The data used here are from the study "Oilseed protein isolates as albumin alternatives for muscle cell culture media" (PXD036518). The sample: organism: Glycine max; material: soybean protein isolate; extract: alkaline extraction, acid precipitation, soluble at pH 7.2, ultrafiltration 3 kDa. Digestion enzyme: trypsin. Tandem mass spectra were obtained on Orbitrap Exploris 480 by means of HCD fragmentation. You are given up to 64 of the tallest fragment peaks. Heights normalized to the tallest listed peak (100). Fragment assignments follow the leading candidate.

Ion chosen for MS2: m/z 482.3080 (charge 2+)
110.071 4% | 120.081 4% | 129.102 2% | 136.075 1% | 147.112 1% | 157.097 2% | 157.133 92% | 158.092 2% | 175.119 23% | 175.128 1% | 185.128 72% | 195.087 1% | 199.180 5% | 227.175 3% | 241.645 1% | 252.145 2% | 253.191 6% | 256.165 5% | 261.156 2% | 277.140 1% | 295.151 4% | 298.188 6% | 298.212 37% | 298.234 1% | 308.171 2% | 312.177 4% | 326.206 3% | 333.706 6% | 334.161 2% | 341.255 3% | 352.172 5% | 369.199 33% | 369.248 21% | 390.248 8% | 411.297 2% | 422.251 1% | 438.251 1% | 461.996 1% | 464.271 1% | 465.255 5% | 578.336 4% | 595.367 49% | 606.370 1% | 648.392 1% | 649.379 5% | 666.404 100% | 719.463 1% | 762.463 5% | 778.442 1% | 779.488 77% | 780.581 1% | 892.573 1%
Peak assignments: y6 = 666.404, a2 = 157.133, y7 = 779.488, b2 = 185.128, y5 = 595.367, b3 = 298.212, y3 = 369.199, y1 = 175.119, b4 = 369.248, y7^2 = 390.248, y5^2 = 298.188, y6^2 = 333.706, y3-17 = 352.172, y4-17 = 465.255, int II-28 = 199.180, y7-17 = 762.463, y6-17 = 649.379, y2 = 312.177, imm H = 110.071, y2-17 = 295.151, y5-17 = 578.336, a4 = 341.255, int II = 227.175, int LGH = 308.171, y1-17 = 158.092, int IIAI = 411.297, y4-18 = 464.271, y4^2 = 241.645, int GH = 195.087, y8 = 892.573
Ranked matches: {"AIIAILGHR": "secure"}
PTMs: none
Formula: C44H78N14O10
Theoretical neutral mass: 962.6025 Da
Mass error: -1.1 ppm
Cleavages seen: 8 of 8
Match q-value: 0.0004
Neutral mass: 962.601 Da
Residues whose order the peaks leave open: none